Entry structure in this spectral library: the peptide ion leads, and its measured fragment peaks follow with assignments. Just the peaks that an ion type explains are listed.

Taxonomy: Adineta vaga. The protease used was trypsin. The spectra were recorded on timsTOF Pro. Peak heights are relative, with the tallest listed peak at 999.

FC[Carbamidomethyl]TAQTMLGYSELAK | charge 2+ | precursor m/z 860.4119
280.112 62 a2
301.152 44 int TAQ
308.107 266 b2
331.236 95 y3
391.147 101 b3-H2O
409.154 244 b3
460.278 43 y4
461.181 42 int C[Carbamidomethyl]TAQ
462.182 172 b4-H2O
480.193 166 b4
547.312 190 y5
590.234 93 b5-H2O
608.251 238 b5
697.853 114 y13-H2O^2
709.297 203 b6
710.374 144 y6
767.395 928 y7
822.327 116 b7-H2O
840.341 95 b7
880.480 574 y8
935.408 106 b8-H2O
953.422 152 b8
1010.438 54 b9
1011.521 511 y9
1112.569 660 y10
1173.505 44 b10
1240.625 355 y11
1311.666 190 y12
1394.700 204 y13-H2O
1412.712 278 y13
1554.725 99 y14-H2O
1572.737 136 y14
1719.813 999 p
Estimated confidence: high, 99%

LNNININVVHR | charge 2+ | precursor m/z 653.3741
228.135 70 b2
312.180 89 y2
342.177 241 b3
411.248 205 y3
455.265 56 b4
510.312 100 y4
588.321 68 y10-NH3^2
624.358 441 y5
737.439 155 y6
779.412 176 b7-NH3
834.462 126 y7-NH3
851.484 999 y7
964.568 344 y8
1078.614 284 y9
1305.737 589 p
Estimated confidence: high, 99%

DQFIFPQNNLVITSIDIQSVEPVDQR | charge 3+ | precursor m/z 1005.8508
418.207 76 y3
486.238 161 b4-H2O
504.247 358 b4
517.264 106 y4
520.258 121 y9-H2O^2
529.275 127 y9^2
567.291 126 int PQNNL
614.328 999 y5
623.321 171 a5
633.305 211 b5-H2O
651.316 522 b5
666.358 186 int PQNNLV
743.369 799 y6
785.402 116 y14-NH3^2
842.434 323 y7
850.440 75 y15^2
929.465 552 y8
1057.526 503 y9
1104.512 195 b9
1170.607 94 y10
1285.639 158 y11
1316.669 171 b11
1317.669 173 b11 M+1
1398.728 106 y12
1429.753 192 b12
1599.812 151 b14-H2O
1845.932 71 b16
2365.222 220 y21
2512.312 201 y22
Estimated confidence: high, 99%